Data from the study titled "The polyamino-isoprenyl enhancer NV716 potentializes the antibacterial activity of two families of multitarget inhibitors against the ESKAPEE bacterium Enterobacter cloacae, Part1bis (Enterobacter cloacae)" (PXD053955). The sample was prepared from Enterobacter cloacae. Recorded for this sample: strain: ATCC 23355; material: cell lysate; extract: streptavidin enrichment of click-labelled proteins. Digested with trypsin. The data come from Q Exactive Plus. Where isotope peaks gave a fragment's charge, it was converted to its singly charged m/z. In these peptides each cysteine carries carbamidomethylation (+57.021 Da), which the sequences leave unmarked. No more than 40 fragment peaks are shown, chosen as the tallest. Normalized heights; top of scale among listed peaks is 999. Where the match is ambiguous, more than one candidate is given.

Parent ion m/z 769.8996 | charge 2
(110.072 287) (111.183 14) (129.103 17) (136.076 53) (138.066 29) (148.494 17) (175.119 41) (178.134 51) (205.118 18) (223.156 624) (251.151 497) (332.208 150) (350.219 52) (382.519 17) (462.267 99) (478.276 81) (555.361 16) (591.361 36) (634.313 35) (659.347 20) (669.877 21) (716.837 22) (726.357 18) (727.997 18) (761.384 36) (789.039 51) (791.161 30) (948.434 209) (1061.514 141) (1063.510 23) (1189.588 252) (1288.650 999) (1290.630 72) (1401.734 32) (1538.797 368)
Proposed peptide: HIVGAIANEGDISSR [almost certain]
Monoisotopic mass: 1537.7849 Da; Backbone bonds with an ion: 8 of 14; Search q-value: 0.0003; Taxon: Enterobacter cloacae; Neutral mass: 1537.785 Da; Order not shown by the fragments: G4-A5, A7-E9, G10-D11, I12-S14
Fragment assignments: Imm-H (110.072); y1 (175.119); a2 (223.156); b2 (251.151); b3-H2O (332.208); b3 (350.219); y4 (462.267); b5 (478.276); b6 (591.361); y6 (634.313); p-NH3++ (761.384); y9 (948.434); y10 (1061.514); y12 (1189.588); y13 (1288.650); y14 (1401.734); p (1538.797)